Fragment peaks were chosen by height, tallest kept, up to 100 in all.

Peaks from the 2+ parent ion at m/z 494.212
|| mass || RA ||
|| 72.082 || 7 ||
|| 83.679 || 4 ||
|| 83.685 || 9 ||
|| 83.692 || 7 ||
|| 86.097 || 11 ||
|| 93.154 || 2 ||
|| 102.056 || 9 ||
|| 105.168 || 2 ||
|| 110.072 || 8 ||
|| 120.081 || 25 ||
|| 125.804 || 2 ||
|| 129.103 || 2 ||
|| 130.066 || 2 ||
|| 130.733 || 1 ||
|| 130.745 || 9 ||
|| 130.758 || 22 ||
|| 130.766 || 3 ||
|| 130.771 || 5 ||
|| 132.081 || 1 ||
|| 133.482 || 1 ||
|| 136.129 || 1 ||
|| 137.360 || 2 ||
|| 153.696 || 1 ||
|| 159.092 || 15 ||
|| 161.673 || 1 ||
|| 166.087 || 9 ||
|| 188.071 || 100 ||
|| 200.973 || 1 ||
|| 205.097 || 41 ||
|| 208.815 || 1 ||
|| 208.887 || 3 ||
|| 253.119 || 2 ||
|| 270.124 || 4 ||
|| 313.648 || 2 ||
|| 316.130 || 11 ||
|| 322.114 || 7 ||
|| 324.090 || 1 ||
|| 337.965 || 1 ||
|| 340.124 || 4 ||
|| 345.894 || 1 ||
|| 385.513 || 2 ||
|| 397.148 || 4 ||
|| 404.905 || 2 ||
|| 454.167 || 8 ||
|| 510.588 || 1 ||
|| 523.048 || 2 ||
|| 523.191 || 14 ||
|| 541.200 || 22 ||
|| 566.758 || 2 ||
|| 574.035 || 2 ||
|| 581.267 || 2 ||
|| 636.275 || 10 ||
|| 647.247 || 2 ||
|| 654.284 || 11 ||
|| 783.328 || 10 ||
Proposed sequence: DSHGGSLEW
P(correct): 99%
Could also be: none
PTMs: none; Chemical formula: C42H58N12O16; Bond coverage: 6 of 8; From protein: GTP-binding protein 1 (GTPBP1, O00178); Taxon: Homo sapiens; Observed mass: 986.409 Da; Order not shown by the fragments: D1-H3
Fragment assignments: y1 at 205.097; b6 at 541.200; W immonium at 159.092; b6-H2O at 523.191; L/I immonium at 86.097; y2-H2O at 316.130; b7 at 654.284; b7-H2O at 636.275; b8 at 783.328; E immonium at 102.056; b5 at 454.167; H immonium at 110.072; b3-H2O at 322.114; b3 at 340.124; b4 at 397.148

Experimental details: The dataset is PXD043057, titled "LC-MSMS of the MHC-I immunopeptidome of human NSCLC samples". Species: Homo sapiens. Experimental condition: material: lung tumor tissue; clinical group: non-small cell lung carcinoma; extract: MHC class I immunoprecipitation (W6/32), eluted peptides. No protease was used to prepare these peptides. Analysis was carried out on orbitrap.